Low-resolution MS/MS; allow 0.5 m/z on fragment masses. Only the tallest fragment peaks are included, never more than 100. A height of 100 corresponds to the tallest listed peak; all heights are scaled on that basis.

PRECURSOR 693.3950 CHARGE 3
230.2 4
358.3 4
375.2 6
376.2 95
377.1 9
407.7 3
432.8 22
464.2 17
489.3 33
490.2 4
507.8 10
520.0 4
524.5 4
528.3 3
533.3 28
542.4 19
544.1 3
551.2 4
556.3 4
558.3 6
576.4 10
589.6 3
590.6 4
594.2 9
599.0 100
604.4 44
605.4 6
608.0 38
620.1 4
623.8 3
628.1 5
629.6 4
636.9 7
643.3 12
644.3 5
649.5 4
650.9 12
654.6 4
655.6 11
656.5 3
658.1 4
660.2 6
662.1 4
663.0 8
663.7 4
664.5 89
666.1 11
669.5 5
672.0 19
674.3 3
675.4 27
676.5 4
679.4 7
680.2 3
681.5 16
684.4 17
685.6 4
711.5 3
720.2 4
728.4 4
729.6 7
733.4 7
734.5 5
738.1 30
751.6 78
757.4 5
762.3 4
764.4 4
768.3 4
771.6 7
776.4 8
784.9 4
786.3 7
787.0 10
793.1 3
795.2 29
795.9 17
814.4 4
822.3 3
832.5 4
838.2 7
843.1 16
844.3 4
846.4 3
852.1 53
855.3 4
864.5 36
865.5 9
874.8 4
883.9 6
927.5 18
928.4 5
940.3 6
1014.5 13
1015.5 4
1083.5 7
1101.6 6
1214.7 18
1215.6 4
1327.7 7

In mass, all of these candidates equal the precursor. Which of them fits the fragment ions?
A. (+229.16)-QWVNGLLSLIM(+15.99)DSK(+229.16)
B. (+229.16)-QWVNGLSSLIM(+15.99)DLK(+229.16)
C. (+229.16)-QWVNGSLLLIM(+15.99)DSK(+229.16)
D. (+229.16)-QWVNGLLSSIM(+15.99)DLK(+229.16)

B. Matched fragment ions of the b and y series: 11 for A, 19 for B, 11 for C and 17 for D.

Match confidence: 0.99
Interpreted peaks: [(376.2, "y1"), (377.1, "y1 M+1"), (432.8, "y5(2+)"), (464.2, "b6(2+)"), (489.3, "y2"), (490.2, "y2 M+1"), (507.8, "b7(2+)"), (533.3, "y7(2+)"), (542.4, "b8-H2O(2+)"), (551.2, "b8(2+)"), (576.4, "y8(2+)"), (599.0, "b9-H2O(2+)"), (604.4, "y3"), (605.4, "y3 M+1"), (608.0, "b9(2+)"), (643.3, "b3"), (644.3, "b3 M+1"), (655.6, "b10-H2O(2+)"), (664.5, "b10(2+)"), (733.4, "y4-H2O"), (738.1, "b11(2+)"), (757.4, "b4"), (795.2, "b12(2+)"), (814.4, "b5"), (843.1, "b13-H2O(2+)"), (852.1, "b13(2+)"), (864.5, "y5"), (865.5, "y5 M+1"), (927.5, "b6"), (928.4, "b6 M+1"), (1014.5, "b7"), (1015.5, "b7 M+1"), (1101.6, "b8"), (1214.7, "b9"), (1215.6, "b9 M+1"), (1327.7, "b10")]